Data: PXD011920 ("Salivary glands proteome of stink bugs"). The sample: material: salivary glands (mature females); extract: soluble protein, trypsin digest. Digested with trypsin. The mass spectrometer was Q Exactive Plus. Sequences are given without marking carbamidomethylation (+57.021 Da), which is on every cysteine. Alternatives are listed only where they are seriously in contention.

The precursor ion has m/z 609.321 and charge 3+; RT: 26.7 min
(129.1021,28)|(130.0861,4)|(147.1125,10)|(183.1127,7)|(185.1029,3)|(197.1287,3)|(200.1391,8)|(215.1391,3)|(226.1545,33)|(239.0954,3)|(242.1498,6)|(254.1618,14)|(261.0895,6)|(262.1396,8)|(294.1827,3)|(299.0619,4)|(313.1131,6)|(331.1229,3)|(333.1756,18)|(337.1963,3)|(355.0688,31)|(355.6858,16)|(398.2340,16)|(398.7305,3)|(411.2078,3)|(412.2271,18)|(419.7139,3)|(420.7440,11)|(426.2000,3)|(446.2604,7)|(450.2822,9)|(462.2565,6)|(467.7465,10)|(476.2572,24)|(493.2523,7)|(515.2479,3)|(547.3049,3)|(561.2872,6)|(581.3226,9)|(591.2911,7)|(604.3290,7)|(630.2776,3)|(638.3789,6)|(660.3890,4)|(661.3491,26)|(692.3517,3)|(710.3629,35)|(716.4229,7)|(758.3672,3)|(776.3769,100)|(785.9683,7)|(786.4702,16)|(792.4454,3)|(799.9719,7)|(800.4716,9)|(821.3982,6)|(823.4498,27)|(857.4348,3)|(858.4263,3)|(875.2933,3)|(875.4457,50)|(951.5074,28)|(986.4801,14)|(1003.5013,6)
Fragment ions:
129.1021 y1-H2O
130.0861 y1-NH3
147.1125 y1
183.1127 b2-NH3
197.1287 int. TI-H2O
200.1391 b2
215.1391 int. TI
242.1498 int. IQ
261.0895 int. ME
262.1396 y2
331.1229 int. N(deam)GGT
333.1756 y3
337.1963 b3
355.6858 b6++
412.2271 b7++
446.2604 y4
450.2822 b4
467.7465 b8-NH3++
476.2572 b8++
493.2523 y10-H2O++
547.3049 y5
581.3226 b5
604.3290 y6
661.3491 y7
692.3517 b6-H2O
710.3629 b6
758.3672 y8-H2O
776.3769 y8
823.4498 b7
857.4348 y9-H2O
858.4263 y9-NH3
875.4457 y9
951.5074 b8
986.4801 y10-NH3
1003.5013 y10
First choice: KAHIMEIQVN(deam)GGTIADK
Posterior probability: 0.99
Lower-ranked matches: none
Modifications: deamidation on N10
Elemental formula: C78H132N22O26S
Monoisotopic mass: 1824.9404 Da
Share of listed intensity explained: 69%
Bonds covered: 15 of 16
Precursor neutral mass: 1824.941 Da
Order taken from the database: K1-A2